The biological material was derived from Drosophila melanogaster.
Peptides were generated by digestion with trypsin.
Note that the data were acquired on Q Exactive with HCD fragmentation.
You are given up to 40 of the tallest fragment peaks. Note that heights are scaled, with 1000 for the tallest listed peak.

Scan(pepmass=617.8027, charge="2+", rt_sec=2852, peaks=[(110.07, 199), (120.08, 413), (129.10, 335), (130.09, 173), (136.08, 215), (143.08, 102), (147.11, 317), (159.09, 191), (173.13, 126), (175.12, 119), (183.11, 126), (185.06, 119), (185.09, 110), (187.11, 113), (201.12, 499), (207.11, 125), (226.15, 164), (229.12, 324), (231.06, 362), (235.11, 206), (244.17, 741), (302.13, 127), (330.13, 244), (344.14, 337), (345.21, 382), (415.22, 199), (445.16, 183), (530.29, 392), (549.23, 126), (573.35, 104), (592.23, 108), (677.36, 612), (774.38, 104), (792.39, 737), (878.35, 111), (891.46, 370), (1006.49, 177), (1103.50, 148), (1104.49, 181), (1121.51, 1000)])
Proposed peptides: {"IN[+0.9840]DVDFGQTPK": 0.99}
Mods: deamidation on N2
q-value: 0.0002
Source protein: Protein piwi (piwi, Q9VKM1)
Organism: Drosophila melanogaster
Peak annotations: 1121.51 y10; 244.17 y2; 792.39 y7; 677.36 y6; 201.12 a2; 120.08 immonium F; 530.29 y5; 345.21 y3; 891.46 y8; 231.06 N[+0.9840]D internal; 344.14 b3; 129.10 y1-H2O; 229.12 b2; 147.11 y1; 330.13 N[+0.9840]DV internal; 445.16 N[+0.9840]DVD internal; 1104.49 y10-NH3; 1006.49 y9; 130.09 y1-NH3; 226.15 y2-H2O; 1103.50 y10-H2O; 774.38 y7-H2O